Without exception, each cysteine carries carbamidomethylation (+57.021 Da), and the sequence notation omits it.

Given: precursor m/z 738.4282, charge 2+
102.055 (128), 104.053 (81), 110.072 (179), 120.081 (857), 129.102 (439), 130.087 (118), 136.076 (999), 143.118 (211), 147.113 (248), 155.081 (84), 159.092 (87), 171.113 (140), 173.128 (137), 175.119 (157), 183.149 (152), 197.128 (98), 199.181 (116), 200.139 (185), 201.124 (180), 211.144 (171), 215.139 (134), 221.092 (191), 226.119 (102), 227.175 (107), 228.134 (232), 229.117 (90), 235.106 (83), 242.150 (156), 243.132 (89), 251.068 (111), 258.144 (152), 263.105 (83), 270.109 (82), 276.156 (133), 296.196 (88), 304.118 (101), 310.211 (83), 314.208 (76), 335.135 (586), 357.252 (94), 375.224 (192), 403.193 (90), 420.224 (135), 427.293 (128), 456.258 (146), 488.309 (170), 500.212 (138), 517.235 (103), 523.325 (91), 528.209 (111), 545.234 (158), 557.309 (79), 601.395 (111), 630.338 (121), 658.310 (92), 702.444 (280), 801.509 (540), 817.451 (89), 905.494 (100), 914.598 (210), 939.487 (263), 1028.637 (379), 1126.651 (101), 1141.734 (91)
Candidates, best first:
* YGNLNIVTLLVEK: 99%
Molecular formula: C68H114N16O20
Calculated mass: 1474.8395 Da
Precursor error: +1.6 ppm
Cleavages seen: 11 of 12
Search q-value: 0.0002
Observed mass: 1474.842 Da
Labelled peaks: 147.113 = y1; 276.156 = y2; 375.224 = y3; 488.309 = y4; 601.395 = y5; 702.444 = y6; 801.509 = y7; 914.598 = y8; 1028.637 = y9; 1141.734 = y10; 221.092 = b2; 335.135 = b3; 129.102 = y1-H2O; 130.087 = y1-NH3; 258.144 = y2-H2O; 545.234 = b5-NH3; 658.310 = b6-NH3; 173.128 = VT-CO internal; 197.128 = TL-H2O internal; 199.181 = LL-CO internal; 200.139 = NL-CO internal; 201.124 = VT internal; 215.139 = TL internal; 227.175 = LL internal; 228.134 = NL internal; 229.117 = VE internal; 296.196 = IVT-H2O internal; 314.208 = IVT internal; 427.293 = IVTL internal; 102.055 = E immonium; 136.076 = Y immonium

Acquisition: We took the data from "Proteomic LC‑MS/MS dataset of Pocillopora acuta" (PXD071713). Origin (species): Pocillopora acuta. The digest was prepared with trypsin. Instrument and fragmentation method: Q Exactive HF, HCD.